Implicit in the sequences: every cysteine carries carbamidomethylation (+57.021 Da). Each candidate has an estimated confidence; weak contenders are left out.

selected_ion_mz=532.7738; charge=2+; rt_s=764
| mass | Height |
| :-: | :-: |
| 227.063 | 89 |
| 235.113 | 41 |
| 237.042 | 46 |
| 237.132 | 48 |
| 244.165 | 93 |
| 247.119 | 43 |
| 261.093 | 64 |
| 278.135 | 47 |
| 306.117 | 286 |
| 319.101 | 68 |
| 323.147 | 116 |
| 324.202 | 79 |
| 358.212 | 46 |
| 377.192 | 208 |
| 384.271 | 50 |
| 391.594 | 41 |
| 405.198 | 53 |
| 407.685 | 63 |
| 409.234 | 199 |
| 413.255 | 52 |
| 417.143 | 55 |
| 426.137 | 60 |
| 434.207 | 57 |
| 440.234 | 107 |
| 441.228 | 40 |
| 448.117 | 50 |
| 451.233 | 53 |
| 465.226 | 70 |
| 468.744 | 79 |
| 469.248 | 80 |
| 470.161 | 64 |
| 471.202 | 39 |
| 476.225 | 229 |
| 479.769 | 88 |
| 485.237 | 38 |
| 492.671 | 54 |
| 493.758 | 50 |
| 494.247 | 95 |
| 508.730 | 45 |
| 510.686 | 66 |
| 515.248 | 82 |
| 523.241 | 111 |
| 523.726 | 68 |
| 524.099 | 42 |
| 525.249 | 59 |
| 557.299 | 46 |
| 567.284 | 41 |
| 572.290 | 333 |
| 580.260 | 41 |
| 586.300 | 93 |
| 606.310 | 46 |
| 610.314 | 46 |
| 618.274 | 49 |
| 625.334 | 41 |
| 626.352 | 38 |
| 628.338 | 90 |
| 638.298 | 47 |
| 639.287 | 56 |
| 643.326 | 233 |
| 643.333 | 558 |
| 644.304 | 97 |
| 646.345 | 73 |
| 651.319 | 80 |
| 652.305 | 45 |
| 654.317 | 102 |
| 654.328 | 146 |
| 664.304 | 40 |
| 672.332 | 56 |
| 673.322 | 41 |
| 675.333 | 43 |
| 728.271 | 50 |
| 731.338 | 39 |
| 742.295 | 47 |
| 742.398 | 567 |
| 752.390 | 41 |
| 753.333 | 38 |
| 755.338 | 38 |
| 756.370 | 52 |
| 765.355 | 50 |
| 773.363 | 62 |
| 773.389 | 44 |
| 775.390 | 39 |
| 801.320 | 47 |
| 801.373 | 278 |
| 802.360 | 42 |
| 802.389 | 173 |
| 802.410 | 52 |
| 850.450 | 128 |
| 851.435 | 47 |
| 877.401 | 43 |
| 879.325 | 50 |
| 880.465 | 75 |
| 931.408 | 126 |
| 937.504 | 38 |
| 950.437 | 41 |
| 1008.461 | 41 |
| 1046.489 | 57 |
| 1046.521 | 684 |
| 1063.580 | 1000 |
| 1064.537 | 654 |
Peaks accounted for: 278.14 y_4-NH3++ | 306.12 b_3-NH3 | 323.15 b_3 | 377.19 b_7++ | 409.23 y_3 | 440.23 y_7++ | 468.74 y_8++ | 469.25 y_8++ M+1 | 476.23 b_5-NH3 | 572.29 y_4 | 638.30 b_6-H2O | 639.29 b_6-NH3 | 643.33 y_5 | 742.40 y_6 | 1064.54 prec
Rank 1: QGHVAYPHR (confidence 99%)
Elemental formula: C47H69N17O12
Precursor mass error: +1.8 ppm
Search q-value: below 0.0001
Protein's organism: Caulobacter vibrioides
Observed mass: 1063.533 Da
Order not shown by the fragments: H8-R9

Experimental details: The sample derives from Caulobacter vibrioides NA1000. The sample: strain: NA1000; material: whole cells. Peptides were produced with trypsin as the protease. For these measurements the instrument was timsTOF Pro.